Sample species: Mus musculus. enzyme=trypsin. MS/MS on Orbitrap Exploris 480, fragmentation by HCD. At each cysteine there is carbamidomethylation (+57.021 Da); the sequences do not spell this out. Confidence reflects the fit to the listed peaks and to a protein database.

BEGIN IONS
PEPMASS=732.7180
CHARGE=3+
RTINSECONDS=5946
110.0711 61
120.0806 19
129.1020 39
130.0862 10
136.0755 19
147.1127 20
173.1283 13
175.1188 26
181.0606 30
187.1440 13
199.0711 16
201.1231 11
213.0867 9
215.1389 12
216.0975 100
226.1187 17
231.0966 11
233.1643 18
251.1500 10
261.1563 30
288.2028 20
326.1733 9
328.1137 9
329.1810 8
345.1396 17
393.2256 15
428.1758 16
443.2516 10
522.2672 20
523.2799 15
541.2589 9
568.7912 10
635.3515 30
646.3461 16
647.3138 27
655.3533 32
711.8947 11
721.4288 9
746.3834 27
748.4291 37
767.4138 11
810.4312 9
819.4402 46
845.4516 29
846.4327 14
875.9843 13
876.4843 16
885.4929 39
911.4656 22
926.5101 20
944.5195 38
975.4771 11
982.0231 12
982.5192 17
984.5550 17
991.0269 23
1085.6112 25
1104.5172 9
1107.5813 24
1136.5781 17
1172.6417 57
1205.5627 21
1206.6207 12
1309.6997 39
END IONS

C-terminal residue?
Arginine (R).

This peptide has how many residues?
19 residues in total.

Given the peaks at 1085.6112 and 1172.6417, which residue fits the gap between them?
Gap of 87.0305 observed, consistent with residue mass 87.0320 for serine (S).

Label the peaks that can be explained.
175.1188 = y1 +R, 393.2256 = y3 +FA, 522.2672 = y4 +E, 635.3515 = y5 +I, 748.4291 = y6 +L, 885.4929 = y7 +H, 443.2516 = y7 2+, 984.5550 = y8 +V, 1085.6112 = y9 +T, 1172.6417 = y10 +S, 1309.6997 = y11 +H, 655.3533 = y11 2+, 711.8947 = y12 2+ +L, 819.4402 = y14 2+ +SQ, 875.9843 = y15 2+ +I, 926.5101 = y16 2+ +T, 991.0269 = y17 2+ +E, 216.0975 = b2 +SQ, 345.1396 = b3 +E, 646.3461 = y11-H2O 2+, 767.4138 = y13-NH3 2+, 810.4312 = y14-H2O 2+, 982.0231 = y17-H2O 2+, 982.5192 = y17-NH3 2+, 199.0711 = b2-NH3, 328.1137 = b3-NH3, 428.1758 = b4-H2O, 541.2589 = b5-H2O, 173.1283 = int IS-CO, 187.1440 = int TI-CO, 201.1231 = int IS, 213.0867 = int ET-H2O, 215.1389 = int TI, 231.0966 = int ET, 251.1500 = int LH, 329.1810 = int ISQ, 110.0711 = imm H, 120.0806 = imm F, 876.4843 = y15 2+ M+1

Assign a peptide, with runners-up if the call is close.
#1 SQETISQLHSTVHLIEFAR (prob. 99%)
Probable co-eluting peptide: FLTEELSLDQDR/2 at m/z 733.36, with 846.4327 = y7, 975.4771 = y8, 1104.5172 = y9, 1205.5627 = y10